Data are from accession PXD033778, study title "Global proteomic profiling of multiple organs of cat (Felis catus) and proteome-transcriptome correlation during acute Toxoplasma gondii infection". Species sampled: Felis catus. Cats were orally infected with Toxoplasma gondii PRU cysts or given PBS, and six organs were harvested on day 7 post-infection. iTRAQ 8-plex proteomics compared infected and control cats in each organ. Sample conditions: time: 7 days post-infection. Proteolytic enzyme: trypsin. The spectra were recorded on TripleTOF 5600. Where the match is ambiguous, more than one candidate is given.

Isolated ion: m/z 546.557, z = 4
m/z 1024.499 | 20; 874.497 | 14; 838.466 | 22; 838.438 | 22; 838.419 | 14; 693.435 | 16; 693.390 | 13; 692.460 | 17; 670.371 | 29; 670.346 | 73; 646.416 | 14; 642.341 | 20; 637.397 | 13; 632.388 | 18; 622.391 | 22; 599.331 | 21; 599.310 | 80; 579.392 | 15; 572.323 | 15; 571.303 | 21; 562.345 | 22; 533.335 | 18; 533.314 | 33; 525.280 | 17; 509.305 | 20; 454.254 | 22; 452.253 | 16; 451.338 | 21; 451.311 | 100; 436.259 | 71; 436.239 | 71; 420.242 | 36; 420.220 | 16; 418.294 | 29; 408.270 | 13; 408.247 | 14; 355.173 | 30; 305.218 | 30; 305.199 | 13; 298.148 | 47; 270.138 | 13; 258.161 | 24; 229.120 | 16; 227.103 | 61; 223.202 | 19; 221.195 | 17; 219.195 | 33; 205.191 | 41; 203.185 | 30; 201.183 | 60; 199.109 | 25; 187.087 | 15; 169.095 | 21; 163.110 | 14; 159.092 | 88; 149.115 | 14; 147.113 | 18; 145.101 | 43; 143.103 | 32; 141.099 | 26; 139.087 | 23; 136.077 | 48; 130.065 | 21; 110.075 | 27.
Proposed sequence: (+304.21)-MYAPAWVAPEALQK(+304.21)
Posterior probability: 0.90
Next best: n/a
Modified residues: an iTRAQ 8-plex tag on the N-terminus and an iTRAQ 8-plex tag on K14
Calculated monoisotopic mass: 2182.2070 Da
Cleavages seen: 7 of 13
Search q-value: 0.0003
Protein: Scaffold protein ILK (ILK, A0ABI7Z7G9)
Residues: 318-331
Organism: Felis catus
Measured neutral mass: 2182.199 Da
Peaks accounted for: y1 451.311, imm. W 159.092, b2 599.310, b3 670.346, b1 436.259, imm. Y 136.077, PAW internal 355.173, b5 838.438, y2-17 562.345, b6 1024.499, y3 692.460, PAWVA internal 525.280, y13^2 874.497